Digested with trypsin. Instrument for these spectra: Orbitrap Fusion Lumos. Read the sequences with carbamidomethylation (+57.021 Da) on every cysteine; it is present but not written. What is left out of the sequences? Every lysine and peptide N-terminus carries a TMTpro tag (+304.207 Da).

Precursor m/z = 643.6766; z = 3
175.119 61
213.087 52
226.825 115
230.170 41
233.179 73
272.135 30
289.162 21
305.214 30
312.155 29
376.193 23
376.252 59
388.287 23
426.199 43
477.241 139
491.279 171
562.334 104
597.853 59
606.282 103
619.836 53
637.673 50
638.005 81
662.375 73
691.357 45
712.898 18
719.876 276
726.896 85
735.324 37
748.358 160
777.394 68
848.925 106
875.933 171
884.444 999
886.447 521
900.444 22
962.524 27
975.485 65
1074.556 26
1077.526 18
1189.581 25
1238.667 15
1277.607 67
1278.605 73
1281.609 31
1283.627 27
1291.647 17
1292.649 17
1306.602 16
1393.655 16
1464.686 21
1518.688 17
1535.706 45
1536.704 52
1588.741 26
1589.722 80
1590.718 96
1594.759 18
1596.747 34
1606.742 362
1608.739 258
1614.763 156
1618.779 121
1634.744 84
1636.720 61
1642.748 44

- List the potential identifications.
  ADAEKAEETSNR
Reliability: 99%

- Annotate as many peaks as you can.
  175.119 -> y1, 289.162 -> y2, 376.193 -> y3, 477.241 -> y4, 606.282 -> y5, 735.324 -> y6, 1238.667 -> y8, 619.836 -> y8 2+, 719.876 -> y10 2+, 777.394 -> y11 2+, 376.252 -> b1, 491.279 -> b2, 691.357 -> b4, 562.334 -> b5 2+, 597.853 -> b6 2+, 662.375 -> b7 2+, 726.896 -> b8 2+, 272.135 -> y2-NH3, 637.673 -> precursor-H2O 3+, 638.005 -> precursor-NH3 3+, 305.214 -> whole tag

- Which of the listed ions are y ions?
  y1, y2, y3, y4, y5, y6, y8, y10 and y11.

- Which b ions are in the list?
  b1, b2, b4, b5, b6, b7 and b8.

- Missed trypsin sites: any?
  Count: 1. Location: after K5.

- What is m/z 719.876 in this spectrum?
  That's y10 2+ at m/z 719.876, in other words the last 10 residues (AEKAEETSNR), charge 2+.